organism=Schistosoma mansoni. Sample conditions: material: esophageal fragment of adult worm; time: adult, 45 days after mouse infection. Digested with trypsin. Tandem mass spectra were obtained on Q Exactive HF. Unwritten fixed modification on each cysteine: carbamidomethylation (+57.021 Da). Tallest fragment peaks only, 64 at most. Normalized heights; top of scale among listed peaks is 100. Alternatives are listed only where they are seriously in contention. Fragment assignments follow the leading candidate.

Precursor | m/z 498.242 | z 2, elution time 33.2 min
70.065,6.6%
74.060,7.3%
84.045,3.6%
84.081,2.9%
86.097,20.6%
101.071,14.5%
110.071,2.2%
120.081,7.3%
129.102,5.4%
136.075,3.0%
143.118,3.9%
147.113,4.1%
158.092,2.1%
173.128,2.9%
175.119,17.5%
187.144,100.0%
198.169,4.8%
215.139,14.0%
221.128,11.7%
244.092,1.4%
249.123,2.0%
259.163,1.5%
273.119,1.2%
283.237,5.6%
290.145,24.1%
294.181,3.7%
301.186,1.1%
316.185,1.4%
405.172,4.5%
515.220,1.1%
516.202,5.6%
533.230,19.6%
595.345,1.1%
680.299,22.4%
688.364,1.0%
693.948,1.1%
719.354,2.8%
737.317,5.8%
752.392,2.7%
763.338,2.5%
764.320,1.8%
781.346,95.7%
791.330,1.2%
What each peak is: 74.060 is a1, 84.045 is immonium Q-NH3, 86.097 is immonium L/I, 101.071 is immonium Q, 120.081 is immonium F, 158.092 is y1-NH3, 175.119 is y1, 187.144 is a2, 215.139 is b2, 221.128 is int(TF-CO), 244.092 is int(QD), 249.123 is int(TF), 273.119 is y2-NH3, 290.145 is y2, 316.185 is b3, 405.172 is y3, 515.220 is y4-H2O, 516.202 is y4-NH3, 533.230 is y4, 680.299 is y5, 763.338 is y6-H2O, 764.320 is y6-NH3, 781.346 is y6
Likeliest peptide: TITFQDDR 99%
PTMs: none
Monoisotopic mass: 994.4720 Da
Intensity explained: 86%
Cleavages seen: 6 of 7
Source protein: Putative heat shock protein (G4V8X9)
Location: 338-345
Species: Schistosoma mansoni
Residues whose order the peaks leave open: T1-I2